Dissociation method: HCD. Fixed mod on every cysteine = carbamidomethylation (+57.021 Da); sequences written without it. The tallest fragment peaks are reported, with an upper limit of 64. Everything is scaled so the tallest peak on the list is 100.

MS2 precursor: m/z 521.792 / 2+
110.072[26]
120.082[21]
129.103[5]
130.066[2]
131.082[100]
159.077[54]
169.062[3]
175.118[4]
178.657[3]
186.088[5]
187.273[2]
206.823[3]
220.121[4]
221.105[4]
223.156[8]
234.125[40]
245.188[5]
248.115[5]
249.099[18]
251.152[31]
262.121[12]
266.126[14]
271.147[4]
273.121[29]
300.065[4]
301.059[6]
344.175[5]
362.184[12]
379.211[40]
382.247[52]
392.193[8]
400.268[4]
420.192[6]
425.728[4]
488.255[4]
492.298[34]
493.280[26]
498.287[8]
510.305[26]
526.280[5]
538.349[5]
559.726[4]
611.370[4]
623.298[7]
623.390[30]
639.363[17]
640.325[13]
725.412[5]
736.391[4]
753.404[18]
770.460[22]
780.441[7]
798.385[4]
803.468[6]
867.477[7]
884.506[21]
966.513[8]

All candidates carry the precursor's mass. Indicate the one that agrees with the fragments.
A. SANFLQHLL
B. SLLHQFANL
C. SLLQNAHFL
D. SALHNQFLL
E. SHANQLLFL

Candidate A: SANFLQHLL.

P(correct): 0.99
Assignments:
131.082 → a2
159.077 → b2
382.247 → y3
379.211 → internal LQH
234.125 → internal NF-28
492.298 → y4-18
251.152 → internal HL
623.390 → y5
273.121 → b3
493.280 → y4-17
110.072 → Imm-H
510.305 → y4
770.460 → y6
120.082 → Imm-F
884.506 → y7
266.126 → internal QH
262.121 → internal NF
223.156 → internal HL-28
392.193 → a4
867.477 → y7-17
420.192 → b4
526.280 → internal FLQH
186.088 → internal AN
245.188 → y2
798.385 → b7